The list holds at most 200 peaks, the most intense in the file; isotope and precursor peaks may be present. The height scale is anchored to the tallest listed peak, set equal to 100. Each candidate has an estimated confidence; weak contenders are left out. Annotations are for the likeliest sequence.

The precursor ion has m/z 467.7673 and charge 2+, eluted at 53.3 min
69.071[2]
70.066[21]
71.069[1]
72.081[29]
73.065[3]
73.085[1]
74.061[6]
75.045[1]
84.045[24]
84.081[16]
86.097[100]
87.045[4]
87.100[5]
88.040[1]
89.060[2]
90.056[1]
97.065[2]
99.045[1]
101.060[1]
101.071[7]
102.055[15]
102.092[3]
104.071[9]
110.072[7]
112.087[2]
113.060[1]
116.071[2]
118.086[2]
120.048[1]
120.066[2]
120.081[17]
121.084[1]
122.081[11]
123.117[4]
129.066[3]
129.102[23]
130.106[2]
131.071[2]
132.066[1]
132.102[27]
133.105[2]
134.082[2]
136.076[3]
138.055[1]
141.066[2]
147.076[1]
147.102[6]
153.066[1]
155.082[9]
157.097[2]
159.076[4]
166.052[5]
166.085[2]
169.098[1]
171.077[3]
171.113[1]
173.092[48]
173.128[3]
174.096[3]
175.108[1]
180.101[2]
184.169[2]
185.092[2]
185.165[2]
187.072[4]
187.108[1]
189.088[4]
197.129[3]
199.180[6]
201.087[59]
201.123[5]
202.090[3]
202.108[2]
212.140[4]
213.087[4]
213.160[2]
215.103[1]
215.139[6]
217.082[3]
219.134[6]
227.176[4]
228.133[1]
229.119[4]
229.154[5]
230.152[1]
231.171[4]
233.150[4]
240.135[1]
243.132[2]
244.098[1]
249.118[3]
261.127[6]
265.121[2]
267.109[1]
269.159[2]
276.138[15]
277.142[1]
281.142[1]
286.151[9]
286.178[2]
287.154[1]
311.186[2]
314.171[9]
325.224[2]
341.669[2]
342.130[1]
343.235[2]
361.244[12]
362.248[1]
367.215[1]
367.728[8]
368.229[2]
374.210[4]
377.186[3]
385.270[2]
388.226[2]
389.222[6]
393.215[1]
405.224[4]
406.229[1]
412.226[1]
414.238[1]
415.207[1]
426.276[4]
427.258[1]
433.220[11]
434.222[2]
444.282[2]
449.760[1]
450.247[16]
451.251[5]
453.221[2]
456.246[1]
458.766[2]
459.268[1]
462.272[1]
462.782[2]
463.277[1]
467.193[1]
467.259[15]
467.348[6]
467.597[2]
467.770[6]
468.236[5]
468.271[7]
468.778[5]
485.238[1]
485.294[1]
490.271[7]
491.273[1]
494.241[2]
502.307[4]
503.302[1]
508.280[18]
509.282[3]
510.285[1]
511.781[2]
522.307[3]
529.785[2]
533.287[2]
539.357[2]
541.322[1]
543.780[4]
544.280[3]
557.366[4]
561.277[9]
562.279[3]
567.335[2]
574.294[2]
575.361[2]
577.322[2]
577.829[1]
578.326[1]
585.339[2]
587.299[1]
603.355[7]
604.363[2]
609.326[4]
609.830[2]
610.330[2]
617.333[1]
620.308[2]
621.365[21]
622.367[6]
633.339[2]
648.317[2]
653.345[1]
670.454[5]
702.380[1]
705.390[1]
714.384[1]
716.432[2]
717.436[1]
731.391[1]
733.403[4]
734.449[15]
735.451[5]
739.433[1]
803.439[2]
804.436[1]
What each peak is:
imm. T	74.061
imm. E-H2O	84.045
imm. K-NH3	84.081
imm. L/I	86.097
imm. L/I iso1	87.100
imm. E	102.055
y1	132.102
y1 iso1	133.105
a2	173.092
a2 iso1	174.096
internal-IL-CO	199.180
b2	201.087
b2 iso1	202.090
internal-KT-H2O	212.140
y2-H2O	215.139
internal-IL	227.176
internal-KT	230.152
y2	233.150
internal-EI	243.132
internal-LM[Oxidation]	261.127
internal-M[Oxidation]K	276.138
internal-M[Oxidation]K iso1	277.142
a3	286.178
y5^2	311.186
b3	314.171
y3-H2O	343.235
y3	361.244
y3 iso1	362.248
y6^2	367.728
y6^2 iso1	368.229
internal-ILM[Oxidation]	374.210
internal-M[Oxidation]KT	377.186
internal-LM[Oxidation]K	389.222
b7-H2O^2	393.215
b4	427.258
y4-CH4SO	444.282
parent-H2O^2	458.766
parent-H2O^2 iso1	459.268
parent^2	467.770
y4-H2O	490.271
y4-H2O iso1	491.273
internal-ILM[Oxidation]K	502.307
y4	508.280
y4 iso1	509.282
y4 iso2	510.285
y5-CH4SO	557.366
b5	574.294
y5-H2O	603.355
y5-H2O iso1	604.363
y5	621.365
y5 iso1	622.367
y6-CH4SO	670.454
b6	702.380
y6-H2O	716.432
y6-H2O iso1	717.436
y6	734.449
y6 iso1	735.451
b7-CH4SO	739.433
b7	803.439
b7 iso1	804.436
Candidates:
  AEILM[Oxidation]KTL [very strong, 99%]
Monoisotopic mass: 933.5205 Da | Matched intensity: 53% | Cleavages seen: 6 of 7 | Protein: Probable E3 ubiquitin-protein ligase HERC1 (HERC1, Q15751) | Location: 941-948 | Species: Homo sapiens | Measured neutral mass: 933.520 Da

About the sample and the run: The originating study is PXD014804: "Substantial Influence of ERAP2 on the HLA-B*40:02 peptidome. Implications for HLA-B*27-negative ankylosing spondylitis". The sample was prepared from Homo sapiens. Experimental condition: strain: HMy2.C1R transfected with HLA-B*40:02; material: B lymphoblastoid cells; extract: HLA class I-bound peptides (W6/32 immunoaffinity, acid elution). Prep note: protease digestion skipped. Tandem mass spectra were obtained on Q Exactive by means of HCD fragmentation.